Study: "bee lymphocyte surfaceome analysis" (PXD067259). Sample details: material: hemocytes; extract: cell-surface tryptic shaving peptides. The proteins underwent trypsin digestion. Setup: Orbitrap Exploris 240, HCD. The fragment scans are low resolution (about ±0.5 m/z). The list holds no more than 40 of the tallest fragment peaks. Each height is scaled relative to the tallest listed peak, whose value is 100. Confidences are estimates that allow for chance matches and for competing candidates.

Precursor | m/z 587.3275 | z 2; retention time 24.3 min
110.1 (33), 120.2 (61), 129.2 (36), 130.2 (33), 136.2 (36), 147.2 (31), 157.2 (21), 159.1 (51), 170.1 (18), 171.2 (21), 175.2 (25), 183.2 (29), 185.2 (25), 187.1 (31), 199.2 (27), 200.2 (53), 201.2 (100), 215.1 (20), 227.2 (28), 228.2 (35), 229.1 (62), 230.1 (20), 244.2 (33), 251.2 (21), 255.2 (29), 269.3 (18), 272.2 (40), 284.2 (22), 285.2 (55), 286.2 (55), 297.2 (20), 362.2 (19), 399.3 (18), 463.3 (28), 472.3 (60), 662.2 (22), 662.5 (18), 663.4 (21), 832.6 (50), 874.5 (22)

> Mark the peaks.
y1-H2O (129.2) | y1 (147.2) | a2 (201.2) | b2 (229.1) | y4 (362.2) | b4 (399.3) | y5 (463.3) | y7 (662.2) | y9 (832.6)

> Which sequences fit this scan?
DLIGIAQTGTGK [0.99]

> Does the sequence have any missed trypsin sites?
No missed sites.